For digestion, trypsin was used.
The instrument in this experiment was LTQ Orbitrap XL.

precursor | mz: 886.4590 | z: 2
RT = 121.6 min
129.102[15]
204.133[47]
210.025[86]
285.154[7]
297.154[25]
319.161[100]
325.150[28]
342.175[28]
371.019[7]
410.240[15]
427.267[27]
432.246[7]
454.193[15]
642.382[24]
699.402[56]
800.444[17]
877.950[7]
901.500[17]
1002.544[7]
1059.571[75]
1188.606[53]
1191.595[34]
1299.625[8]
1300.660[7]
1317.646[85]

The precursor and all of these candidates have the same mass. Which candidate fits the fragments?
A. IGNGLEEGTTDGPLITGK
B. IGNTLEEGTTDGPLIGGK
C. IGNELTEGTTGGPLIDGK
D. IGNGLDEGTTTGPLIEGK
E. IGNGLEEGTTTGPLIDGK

Best fit: E

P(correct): 99%
Peak assignments: y1-H2O 129.102 | y2 204.133 | b3 285.154 | y3 319.161 | b4-NH3 325.150 | b4 342.175 | y4 432.246 | y6 642.382 | y7 699.402 | y8 800.444 | prec-NH3++ 877.950 | y9 901.500 | y10 1002.544 | y11 1059.571 | y12 1188.606 | y13-H2O 1299.625 | y13 1317.646